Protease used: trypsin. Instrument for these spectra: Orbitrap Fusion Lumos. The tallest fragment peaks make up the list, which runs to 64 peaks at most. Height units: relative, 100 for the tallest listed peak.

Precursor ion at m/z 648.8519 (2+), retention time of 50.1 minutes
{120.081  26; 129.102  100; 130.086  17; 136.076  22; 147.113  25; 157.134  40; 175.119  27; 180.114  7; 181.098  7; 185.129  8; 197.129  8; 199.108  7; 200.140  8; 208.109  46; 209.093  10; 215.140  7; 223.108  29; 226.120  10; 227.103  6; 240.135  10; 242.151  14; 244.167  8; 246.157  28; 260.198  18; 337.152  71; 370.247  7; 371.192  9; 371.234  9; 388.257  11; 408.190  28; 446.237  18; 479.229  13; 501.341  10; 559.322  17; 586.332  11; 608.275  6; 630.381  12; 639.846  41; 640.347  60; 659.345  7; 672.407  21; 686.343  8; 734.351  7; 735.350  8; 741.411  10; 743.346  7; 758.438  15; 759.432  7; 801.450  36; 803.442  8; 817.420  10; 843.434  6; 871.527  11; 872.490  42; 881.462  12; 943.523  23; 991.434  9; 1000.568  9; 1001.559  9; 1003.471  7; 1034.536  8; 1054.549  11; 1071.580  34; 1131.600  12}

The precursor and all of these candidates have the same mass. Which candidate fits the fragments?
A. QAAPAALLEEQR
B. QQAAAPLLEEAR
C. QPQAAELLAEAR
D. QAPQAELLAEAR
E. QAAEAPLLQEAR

The answer is C.

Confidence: 99%
Fragment assignments:
mz,ion
175.119,y1
246.157,y2
446.237,y4
559.322,y5
672.407,y6
801.450,y7
872.490,y8
943.523,y9
1071.580,y10
226.120,b2
1054.549,y10-NH3
208.109,b2-H2O
209.093,b2-NH3
337.152,b3-NH3
408.190,b4-NH3
479.229,b5-NH3
608.275,b6-NH3
639.846,parent-H2O^2
640.347,parent-H2O^2 isotope
Looks chimeric with: ALKDEEKMELQEIQLK, charge 3, m/z 649.02; its peaks: y1 147.113, b2 185.129, y2 260.198, y3 388.257, y4 501.341, y5 630.381, b6 686.343, y6 758.438, y7 871.527, y8 1000.568